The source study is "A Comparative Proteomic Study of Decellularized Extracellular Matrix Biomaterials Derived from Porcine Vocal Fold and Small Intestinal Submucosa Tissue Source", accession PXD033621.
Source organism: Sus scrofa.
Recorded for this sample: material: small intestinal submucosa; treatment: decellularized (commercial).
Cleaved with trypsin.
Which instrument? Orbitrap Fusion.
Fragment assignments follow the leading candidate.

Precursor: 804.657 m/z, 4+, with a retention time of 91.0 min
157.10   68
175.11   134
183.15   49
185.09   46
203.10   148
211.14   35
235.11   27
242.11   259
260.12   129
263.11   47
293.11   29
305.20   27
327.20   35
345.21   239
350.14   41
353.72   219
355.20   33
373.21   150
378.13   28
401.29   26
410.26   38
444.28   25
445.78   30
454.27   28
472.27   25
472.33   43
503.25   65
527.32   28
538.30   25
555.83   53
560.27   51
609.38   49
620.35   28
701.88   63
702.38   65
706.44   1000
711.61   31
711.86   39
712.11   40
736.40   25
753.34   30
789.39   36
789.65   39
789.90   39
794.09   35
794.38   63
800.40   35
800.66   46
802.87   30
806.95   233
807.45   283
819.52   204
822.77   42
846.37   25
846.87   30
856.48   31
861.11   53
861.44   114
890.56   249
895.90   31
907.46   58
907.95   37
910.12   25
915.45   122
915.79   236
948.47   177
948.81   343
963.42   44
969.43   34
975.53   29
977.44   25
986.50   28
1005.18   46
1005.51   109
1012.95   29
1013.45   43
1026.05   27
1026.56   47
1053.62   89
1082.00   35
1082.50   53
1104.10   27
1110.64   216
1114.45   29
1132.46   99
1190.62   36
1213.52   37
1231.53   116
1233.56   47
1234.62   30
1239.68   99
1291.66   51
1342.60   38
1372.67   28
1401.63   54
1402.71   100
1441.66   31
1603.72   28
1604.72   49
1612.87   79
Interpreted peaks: 157.10 (GV internal), 175.11 (a2), 183.15 (PI-CO internal), 185.09 (b2-H2O), 203.10 (b2), 211.14 (PI internal), 235.11 (VM(diox)-CO internal), 242.11 (b3-H2O), 260.12 (b3), 263.11 (VM(diox) internal), 293.11 (YE internal), 305.20 (y5 2+), 345.21 (a4), 350.14 (YEG internal), 353.72 (y6 2+), 355.20 (b4-H2O), 373.21 (b4), 378.13 (VM(diox)D internal), 401.29 (y3), 410.26 (y7 2+), 444.28 (a5), 445.78 (y8 2+), 454.27 (b5-H2O), 472.27 (b5), 472.33 (y4), 503.25 (PIYE internal), 527.32 (y9 2+), 538.30 (y14 3+), 555.83 (y10 2+), 560.27 (PIYEG internal), 609.38 (y5), 620.35 (y11 2+), 701.88 (y12 2+), 702.38 (y12 2+ isotope), 706.44 (y6), 736.40 (y20 3+), 800.40 (precursor-NH3 4+), 800.66 (precursor-NH3 4+ isotope), 806.95 (y14 2+), 807.45 (y14 2+ isotope), 819.52 (y7), 822.77 (y23 3+), 856.48 (y15 2+), 861.11 (y24 3+), 861.44 (y24 3+ isotope), 890.56 (y8), 948.47 (y26 3+), 948.81 (y26 3+ isotope), 975.53 (y17 2+), 1005.18 (y28 3+), 1005.51 (y28 3+ isotope), 1026.05 (y18 2+), 1026.56 (y18 2+ isotope), 1053.62 (y9), 1082.00 (b21 2+), 1082.50 (b21 2+ isotope), 1104.10 (y20 2+), 1110.64 (y10), 1239.68 (y11), 1603.72 (b16), 1604.72 (b16 isotope), 1612.87 (y14)
Shortlist: {"TTGIVM(diox)DSGDGVTHTVPIYEGYALPHAILR": 0.80, "another sequence or form": 0.20}